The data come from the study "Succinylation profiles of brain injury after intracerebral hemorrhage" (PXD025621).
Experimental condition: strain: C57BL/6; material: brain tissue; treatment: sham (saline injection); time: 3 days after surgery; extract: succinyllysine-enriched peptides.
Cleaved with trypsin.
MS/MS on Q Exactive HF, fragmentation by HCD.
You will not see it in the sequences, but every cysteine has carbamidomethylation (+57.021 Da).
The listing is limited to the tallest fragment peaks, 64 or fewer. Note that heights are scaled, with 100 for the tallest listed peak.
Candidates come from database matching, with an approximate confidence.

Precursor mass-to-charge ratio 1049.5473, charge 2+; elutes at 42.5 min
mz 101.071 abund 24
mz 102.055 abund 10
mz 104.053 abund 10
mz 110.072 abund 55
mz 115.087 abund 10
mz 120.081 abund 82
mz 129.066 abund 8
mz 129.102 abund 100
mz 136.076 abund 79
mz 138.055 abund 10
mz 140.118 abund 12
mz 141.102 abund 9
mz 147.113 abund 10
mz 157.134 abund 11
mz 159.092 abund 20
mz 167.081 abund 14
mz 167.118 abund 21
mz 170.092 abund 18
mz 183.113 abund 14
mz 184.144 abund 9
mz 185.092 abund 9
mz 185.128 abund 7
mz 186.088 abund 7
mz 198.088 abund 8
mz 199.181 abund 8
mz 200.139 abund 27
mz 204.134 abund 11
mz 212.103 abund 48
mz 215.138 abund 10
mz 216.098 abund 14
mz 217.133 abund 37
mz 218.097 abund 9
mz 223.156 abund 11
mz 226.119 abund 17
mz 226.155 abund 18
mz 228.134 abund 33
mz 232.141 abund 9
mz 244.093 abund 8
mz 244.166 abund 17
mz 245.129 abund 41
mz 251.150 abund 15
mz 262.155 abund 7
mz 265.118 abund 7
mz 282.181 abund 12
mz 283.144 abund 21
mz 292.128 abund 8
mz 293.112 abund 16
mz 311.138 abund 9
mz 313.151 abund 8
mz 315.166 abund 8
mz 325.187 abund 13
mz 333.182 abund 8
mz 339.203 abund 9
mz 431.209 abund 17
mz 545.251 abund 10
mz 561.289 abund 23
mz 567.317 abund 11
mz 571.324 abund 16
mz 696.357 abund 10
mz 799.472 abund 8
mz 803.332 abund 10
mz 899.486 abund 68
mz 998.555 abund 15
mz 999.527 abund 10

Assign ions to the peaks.
147.11 -> y1+, 204.13 -> y2+, 561.29 -> y4+, 899.49 -> y7+, 998.56 -> y8+, 185.13 -> b2+, 282.18 -> b3+, 129.10 -> y1-H2O+, 315.17 -> y3-H2O+, 167.12 -> b2-H2O+, 157.13 -> a2+, 325.19 -> int. VPQ, 339.20 -> int. PQI, 431.21 -> int. PFW, 545.25 -> int. PFWN, 567.32 -> int. PQIK[+100.0160], 696.36 -> int. PQIK[+100.0160]E, 803.33 -> int. PFWNEE, 101.07 -> Imm-Q, 102.06 -> Imm-E, 120.08 -> Imm-F, 159.09 -> Imm-W

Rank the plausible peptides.
#1 ALPFWNEEIVPQIK[+100.0160]EGK	99%

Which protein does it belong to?
Phosphoglycerate mutase 1 (Pgam1, Q9DBJ1), residues 163 to 179.

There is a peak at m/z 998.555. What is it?
That's y8+ at m/z 998.555, in other words the last 8 residues (VPQIKEGK), charge 1+.